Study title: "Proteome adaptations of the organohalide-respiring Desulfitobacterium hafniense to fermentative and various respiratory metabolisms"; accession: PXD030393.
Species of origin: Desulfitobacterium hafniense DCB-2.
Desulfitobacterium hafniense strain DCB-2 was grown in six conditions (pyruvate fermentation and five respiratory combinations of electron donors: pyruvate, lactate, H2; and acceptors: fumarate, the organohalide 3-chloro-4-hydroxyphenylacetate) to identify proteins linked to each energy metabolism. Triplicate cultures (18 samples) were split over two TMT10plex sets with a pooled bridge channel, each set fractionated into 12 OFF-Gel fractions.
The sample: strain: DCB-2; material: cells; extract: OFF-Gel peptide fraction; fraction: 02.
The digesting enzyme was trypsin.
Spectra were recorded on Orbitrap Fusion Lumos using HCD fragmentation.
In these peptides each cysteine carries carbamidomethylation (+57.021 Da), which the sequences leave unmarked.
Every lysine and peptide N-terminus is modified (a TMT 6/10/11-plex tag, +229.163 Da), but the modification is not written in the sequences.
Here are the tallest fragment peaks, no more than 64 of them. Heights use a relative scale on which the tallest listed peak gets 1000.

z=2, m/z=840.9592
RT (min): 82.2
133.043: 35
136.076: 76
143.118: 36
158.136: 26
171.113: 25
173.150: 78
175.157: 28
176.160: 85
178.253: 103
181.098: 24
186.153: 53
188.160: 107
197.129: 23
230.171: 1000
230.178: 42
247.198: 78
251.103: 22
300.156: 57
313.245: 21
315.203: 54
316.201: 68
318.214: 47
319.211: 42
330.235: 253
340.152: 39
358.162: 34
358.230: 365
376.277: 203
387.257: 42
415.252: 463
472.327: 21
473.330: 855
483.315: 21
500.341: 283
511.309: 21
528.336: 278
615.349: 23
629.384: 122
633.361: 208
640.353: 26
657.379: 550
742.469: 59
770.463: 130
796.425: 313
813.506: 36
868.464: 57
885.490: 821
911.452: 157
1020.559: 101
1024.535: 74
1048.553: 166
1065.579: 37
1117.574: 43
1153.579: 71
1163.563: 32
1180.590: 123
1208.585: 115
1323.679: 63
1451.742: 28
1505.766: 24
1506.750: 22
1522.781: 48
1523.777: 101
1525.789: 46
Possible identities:
1. QGIEIDYCPK, probability 99%
Chemical formula: C69[13C]8H123N15[15N]2O22S; Precursor mass error: +4.8 ppm; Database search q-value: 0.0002; Protein's organism: Desulfitobacterium hafniense; Measured neutral mass: 1679.904 Da; Residues the ladder does not order: none
Peaks accounted for:
133.043,immonium C(cam)
136.076,immonium Y
143.118,internal-GI-CO
171.113,internal-GI
230.171,tag ion
300.156,internal-GIE
330.235,a1
340.152,internal-EID-H2O
358.162,internal-EID
358.230,b1
376.277,y1
387.257,a2
415.252,b2
473.330,y2
500.341,a3
511.309,b3-NH3
528.336,b3
615.349,y3-H2O
629.384,a4
633.361,y3
640.353,b4-NH3
657.379,b4
742.469,a5
770.463,b5
796.425,y4
868.464,b6-NH3
885.490,b6
911.452,y5
1020.559,a7
1024.535,y6
1048.553,b7
1153.579,y7
1180.590,a8
1208.585,b8
1323.679,y9